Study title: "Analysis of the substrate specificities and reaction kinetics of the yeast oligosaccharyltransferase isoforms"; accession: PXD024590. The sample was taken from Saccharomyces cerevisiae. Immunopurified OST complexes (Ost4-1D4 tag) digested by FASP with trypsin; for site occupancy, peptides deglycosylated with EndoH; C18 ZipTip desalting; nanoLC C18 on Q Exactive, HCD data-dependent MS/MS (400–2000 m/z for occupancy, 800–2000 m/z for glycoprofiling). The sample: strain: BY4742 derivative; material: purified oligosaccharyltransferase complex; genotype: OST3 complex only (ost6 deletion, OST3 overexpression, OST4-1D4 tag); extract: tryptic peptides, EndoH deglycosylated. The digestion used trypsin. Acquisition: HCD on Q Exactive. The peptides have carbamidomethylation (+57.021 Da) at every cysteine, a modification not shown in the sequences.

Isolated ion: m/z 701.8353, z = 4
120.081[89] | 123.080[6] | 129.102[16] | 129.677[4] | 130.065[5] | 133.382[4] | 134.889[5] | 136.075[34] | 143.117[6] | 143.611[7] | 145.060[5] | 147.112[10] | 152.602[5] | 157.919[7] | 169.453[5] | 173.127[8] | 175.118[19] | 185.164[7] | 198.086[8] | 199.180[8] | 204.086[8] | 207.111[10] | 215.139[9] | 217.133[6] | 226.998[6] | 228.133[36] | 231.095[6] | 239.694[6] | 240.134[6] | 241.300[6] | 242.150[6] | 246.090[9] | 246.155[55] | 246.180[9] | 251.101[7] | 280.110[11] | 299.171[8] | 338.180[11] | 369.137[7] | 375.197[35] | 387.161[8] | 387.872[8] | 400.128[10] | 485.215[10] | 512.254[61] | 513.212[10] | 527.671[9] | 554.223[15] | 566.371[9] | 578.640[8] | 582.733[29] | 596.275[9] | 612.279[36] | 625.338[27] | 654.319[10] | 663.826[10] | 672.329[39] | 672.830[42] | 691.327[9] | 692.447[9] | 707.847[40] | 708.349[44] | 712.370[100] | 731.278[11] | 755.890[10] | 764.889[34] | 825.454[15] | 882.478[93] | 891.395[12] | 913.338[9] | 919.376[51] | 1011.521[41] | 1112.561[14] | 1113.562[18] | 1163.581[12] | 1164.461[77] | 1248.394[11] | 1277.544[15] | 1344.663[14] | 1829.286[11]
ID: M(ox)DHLVCFMGGLLASGSTEGLSIHEAR, probability 0.99
Calculated mass: 2803.3092 Da
Intensity explained: 69%
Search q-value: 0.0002
Protein's organism: Saccharomyces cerevisiae
Interpreted peaks: 120.081 (Imm-F), 145.060 (internal SG), 175.118 (y1), 228.133 (internal GGL), 231.095 (internal TE), 246.090 (internal MGG), 246.155 (y2), 338.180 (internal SIH), 375.197 (y3), 400.128 (b3), 485.215 (a4), 512.254 (y4), 513.212 (b4), 554.223 (b9(2+)), 582.733 (b10(2+)), 612.279 (b5), 625.338 (y5), 672.329 (y13(2+)), 672.830 (y13(2+) iso1), 707.847 (y14(2+)), 708.349 (y14(2+) iso1), 712.370 (y6), 825.454 (y7), 882.478 (y8), 919.376 (b7), 1011.521 (y9), 1112.561 (y10), 1113.562 (y10 iso1), 1164.461 (b10), 1277.544 (b11)